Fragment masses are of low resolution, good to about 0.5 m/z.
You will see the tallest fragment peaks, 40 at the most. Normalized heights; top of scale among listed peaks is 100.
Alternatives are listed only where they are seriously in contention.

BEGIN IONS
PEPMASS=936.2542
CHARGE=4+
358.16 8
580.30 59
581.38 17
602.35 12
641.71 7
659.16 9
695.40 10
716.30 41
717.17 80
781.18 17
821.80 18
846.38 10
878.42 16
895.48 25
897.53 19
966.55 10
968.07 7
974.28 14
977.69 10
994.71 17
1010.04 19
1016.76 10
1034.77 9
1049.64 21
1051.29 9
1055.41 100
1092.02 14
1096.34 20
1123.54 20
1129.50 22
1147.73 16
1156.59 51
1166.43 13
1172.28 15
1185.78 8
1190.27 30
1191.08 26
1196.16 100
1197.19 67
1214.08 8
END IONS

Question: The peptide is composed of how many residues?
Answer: It contains 24 residues.

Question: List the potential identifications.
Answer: (tmt)-QVMEEK(tmt)LDENNAQLSC(cam)ITK(tmt)QDGFK(tmt)
Estimated confidence: firm

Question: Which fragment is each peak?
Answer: y3 580.30; y16++ 1156.59; b8++ 716.30; y10++ 821.80; b9++ 781.18; y3 isotope 581.38; b13++ 994.71; y15++ 1092.02; b6++ 602.35; b20+++ 1016.76; y13++ 977.69; b5 846.38; y19+++ 966.55; y4 695.40; b7++ 659.16; b14++ 1051.29; y14++ 1034.77; y17++ 1214.08; b6-H2O 1185.78; b1 358.16; y7++ 641.71

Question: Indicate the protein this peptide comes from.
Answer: Proteasome subunit alpha type-5 (PUP2, P32379), residues 206 to 229.

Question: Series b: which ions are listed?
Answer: b1, b5, b6, b7, b8, b9, b13, b14 and b20.